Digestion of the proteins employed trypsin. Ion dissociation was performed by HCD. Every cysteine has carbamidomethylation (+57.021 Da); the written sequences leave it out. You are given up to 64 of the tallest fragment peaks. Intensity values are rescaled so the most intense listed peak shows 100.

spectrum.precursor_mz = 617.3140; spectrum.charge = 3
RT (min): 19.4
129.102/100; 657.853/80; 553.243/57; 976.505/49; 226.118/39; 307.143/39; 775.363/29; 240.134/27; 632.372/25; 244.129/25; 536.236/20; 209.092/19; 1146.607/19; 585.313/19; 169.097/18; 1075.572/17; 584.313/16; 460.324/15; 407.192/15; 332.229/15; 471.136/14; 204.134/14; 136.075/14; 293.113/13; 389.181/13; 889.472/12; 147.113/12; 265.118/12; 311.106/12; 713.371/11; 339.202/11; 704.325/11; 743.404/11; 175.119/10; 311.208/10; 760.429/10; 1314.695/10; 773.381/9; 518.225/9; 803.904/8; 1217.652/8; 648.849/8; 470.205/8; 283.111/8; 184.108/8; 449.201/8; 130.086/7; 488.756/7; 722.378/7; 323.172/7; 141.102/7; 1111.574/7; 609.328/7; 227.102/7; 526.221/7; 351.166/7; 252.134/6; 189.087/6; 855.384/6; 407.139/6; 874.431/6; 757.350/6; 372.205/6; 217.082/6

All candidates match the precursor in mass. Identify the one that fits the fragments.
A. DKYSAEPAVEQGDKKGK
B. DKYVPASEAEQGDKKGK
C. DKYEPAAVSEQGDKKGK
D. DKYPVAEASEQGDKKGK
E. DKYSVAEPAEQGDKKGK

Final answer: C, DKYEPAAVSEQGDKKGK. b and y ions with a match: 11 for A, 11 for B, 23 for C, 14 for D and 11 for E.

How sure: 0.99
Peak assignments: 129.102 [y1-H2O], 657.853 [y13(2+)], 976.505 [y9], 226.118 [b2-H2O], 775.363 [b7], 240.134 [internal-PAA], 632.372 [y6], 244.129 [b2], 536.236 [b4], 1146.607 [y11], 169.097 [internal-PA], 1075.572 [y10], 460.324 [y4], 407.192 [b3], 332.229 [y3], 204.134 [y2], 136.075 [imm Y], 293.113 [internal-YE], 389.181 [b3-H2O], 889.472 [y8], 147.113 [y1], 265.118 [internal-YE-CO], 713.371 [y14-H2O(2+)], 339.202 [internal-PAAV], 704.325 [b6], 743.404 [y7-NH3], 760.429 [y7], 1314.695 [y13], 518.225 [b4-H2O], 803.904 [y15(2+)], 1217.652 [y12], 648.849 [y13-H2O(2+)], 130.086 [y1-NH3], 488.756 [y9(2+)], 722.378 [y14(2+)], 141.102 [internal-PA-CO], 609.328 [y12(2+)], 227.102 [b2-NH3], 189.087 [internal-SE-CO], 874.431 [b8], 757.350 [b7-H2O], 372.205 [y7-NH3(2+)], 217.082 [internal-SE]